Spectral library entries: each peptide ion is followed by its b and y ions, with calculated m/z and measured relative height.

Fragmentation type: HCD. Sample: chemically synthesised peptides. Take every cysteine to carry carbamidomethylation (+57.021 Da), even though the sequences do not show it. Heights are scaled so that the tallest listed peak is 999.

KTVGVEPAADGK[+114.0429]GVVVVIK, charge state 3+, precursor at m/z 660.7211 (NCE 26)
add_peak(147.113, 250) "y1"
add_peak(230.150, 80) "b2"
add_peak(260.197, 250) "y2"
add_peak(329.218, 80) "b3"
add_peak(359.265, 200) "y3"
add_peak(458.334, 100) "y4"
add_peak(478.319, 150) "y8++"
add_peak(485.308, 230) "b5"
add_peak(506.829, 390) "y9++"
add_peak(557.402, 220) "y5"
add_peak(564.343, 120) "y10++"
add_peak(599.861, 120) "y11++"
add_peak(614.351, 480) "b6"
add_peak(634.336, 250) "b12++"
add_peak(656.471, 100) "y6"
add_peak(683.906, 619) "y13++"
add_peak(712.381, 130) "b14++"
add_peak(713.492, 999) "y7"
add_peak(748.428, 150) "y14++"
add_peak(761.915, 130) "b15++"
add_peak(782.441, 180) "b8"
add_peak(797.962, 60) "y15++"
add_peak(811.449, 190) "b16++"
add_peak(826.473, 160) "y16++"
add_peak(853.478, 200) "b9"
add_peak(860.983, 200) "b17++"
add_peak(876.007, 250) "y17++"
add_peak(917.525, 150) "b18++"
add_peak(926.531, 250) "y18++"
add_peak(955.630, 60) "y8"
add_peak(968.505, 360) "b10"
add_peak(1012.651, 120) "y9"
add_peak(1025.526, 80) "b11"
add_peak(1127.678, 90) "y10"
add_peak(1198.715, 70) "y11"
add_peak(1366.805, 100) "y13"

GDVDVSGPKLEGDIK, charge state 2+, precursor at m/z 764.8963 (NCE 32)
add_peak(147.113, 549) "y1"
add_peak(173.056, 90) "b2"
add_peak(260.197, 999) "y2"
add_peak(272.124, 220) "b3"
add_peak(375.224, 40) "y3"
add_peak(387.151, 769) "b4"
add_peak(432.245, 190) "y4"
add_peak(450.263, 30) "y8++"
add_peak(478.774, 40) "y9++"
add_peak(486.219, 180) "b5"
add_peak(522.290, 220) "y10++"
add_peak(561.288, 140) "y5"
add_peak(571.824, 330) "y11++"
add_peak(573.251, 60) "b6"
add_peak(629.338, 280) "y12++"
add_peak(630.273, 40) "b7"
add_peak(635.302, 30) "b13++"
add_peak(674.372, 150) "y6"
add_peak(678.872, 280) "y13++"
add_peak(736.386, 40) "y14++"
add_peak(802.467, 30) "y7"
add_peak(855.421, 30) "b9"
add_peak(899.520, 270) "y8"
add_peak(956.541, 470) "y9"
add_peak(968.505, 100) "b10"
add_peak(1043.573, 989) "y10"
add_peak(1097.547, 190) "b11"
add_peak(1142.642, 170) "y11"
add_peak(1154.569, 20) "b12"
add_peak(1257.668, 170) "y12"
add_peak(1269.596, 709) "b13"
add_peak(1382.680, 110) "b14"

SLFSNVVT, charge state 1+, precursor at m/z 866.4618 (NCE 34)
add_peak(201.123, 669) "b2"
add_peak(348.192, 629) "b3"
add_peak(435.224, 260) "b4"
add_peak(549.267, 270) "b5"
add_peak(648.335, 999) "b6"